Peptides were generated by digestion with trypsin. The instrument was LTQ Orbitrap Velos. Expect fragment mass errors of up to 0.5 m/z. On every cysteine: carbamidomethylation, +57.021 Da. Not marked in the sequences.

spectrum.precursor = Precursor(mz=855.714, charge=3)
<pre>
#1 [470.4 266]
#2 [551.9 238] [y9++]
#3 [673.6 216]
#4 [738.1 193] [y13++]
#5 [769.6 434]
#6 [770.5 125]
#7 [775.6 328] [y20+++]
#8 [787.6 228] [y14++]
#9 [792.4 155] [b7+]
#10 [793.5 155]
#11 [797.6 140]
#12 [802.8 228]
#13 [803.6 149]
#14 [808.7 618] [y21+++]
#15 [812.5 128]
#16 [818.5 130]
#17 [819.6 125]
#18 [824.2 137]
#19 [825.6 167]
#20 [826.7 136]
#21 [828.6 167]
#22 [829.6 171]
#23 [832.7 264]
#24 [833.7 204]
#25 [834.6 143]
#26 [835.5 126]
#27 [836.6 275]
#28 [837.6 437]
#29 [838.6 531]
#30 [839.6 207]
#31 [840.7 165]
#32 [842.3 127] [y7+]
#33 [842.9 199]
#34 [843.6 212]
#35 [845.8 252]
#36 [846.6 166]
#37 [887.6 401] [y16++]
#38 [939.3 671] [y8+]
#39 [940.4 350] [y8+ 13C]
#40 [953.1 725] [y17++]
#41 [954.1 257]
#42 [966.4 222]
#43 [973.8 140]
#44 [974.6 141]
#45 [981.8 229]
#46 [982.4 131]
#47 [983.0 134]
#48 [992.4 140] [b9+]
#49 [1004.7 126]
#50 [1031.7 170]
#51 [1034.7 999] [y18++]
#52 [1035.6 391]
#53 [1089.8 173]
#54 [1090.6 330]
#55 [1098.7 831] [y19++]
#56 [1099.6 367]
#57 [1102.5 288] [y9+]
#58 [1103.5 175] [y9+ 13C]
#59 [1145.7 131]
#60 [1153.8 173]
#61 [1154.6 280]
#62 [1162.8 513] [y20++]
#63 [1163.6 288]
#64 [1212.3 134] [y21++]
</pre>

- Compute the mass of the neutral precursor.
  2564.120 Da = 3 × (m/z − 1.00728).

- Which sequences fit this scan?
  AAVQQYMAEVESGVYPGEEHSFH
Estimated confidence: 0.99
Close rivals: none found

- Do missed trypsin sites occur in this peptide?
  No missed sites.